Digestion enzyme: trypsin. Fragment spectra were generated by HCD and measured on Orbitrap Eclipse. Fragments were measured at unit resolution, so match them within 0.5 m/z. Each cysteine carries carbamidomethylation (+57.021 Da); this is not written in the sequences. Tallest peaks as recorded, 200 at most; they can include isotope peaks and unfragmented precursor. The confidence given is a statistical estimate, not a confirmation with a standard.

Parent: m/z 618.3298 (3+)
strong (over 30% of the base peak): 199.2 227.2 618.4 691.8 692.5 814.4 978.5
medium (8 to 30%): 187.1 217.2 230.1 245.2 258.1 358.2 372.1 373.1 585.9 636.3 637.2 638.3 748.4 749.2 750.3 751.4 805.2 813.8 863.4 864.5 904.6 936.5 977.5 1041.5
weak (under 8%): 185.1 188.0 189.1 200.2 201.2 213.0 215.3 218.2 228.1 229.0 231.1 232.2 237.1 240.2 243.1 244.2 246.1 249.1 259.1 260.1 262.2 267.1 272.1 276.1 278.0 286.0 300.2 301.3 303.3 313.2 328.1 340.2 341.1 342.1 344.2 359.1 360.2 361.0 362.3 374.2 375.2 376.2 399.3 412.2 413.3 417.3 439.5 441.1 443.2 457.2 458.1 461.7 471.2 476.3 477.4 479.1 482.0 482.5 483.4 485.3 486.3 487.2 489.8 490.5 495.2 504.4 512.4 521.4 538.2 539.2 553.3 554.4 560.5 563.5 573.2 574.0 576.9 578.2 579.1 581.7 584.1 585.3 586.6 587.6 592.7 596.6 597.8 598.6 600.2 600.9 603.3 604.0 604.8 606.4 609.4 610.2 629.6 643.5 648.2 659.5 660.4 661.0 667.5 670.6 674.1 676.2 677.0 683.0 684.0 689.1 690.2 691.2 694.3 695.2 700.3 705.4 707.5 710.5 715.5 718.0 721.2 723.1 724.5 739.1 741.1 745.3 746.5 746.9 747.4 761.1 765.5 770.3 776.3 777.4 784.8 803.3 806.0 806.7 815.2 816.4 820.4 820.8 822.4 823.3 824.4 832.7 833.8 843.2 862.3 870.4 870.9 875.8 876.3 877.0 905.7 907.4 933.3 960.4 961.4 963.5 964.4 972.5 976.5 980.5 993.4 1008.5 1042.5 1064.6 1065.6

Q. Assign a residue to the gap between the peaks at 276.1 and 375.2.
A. Here the gap is 99.1, a match for valine (V) with its residue mass of 99.1.

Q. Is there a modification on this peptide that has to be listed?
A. None.

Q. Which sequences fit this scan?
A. IIMLPDEHVELSTVEK [almost certain]

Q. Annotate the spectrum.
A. 276.1 is y2 | 375.2 is y3 | 476.3 is y4 | 904.6 is y8 | 1041.5 is y9 | 585.9 is y10^2+ | 691.8 is y12^2+ | 748.4 is y13^2+ | 814.4 is y14^2+ | 227.2 is b2 | 358.2 is b3 | 258.1 is y2-H2O | 199.2 is a2 | 359.1 is b3 M+1 | 905.7 is y8 M+1 | 1042.5 is y9 M+1

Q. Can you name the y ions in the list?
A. y2, y3, y4, y8, y9, y10, y12, y13 and y14.

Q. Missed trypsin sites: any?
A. It has none.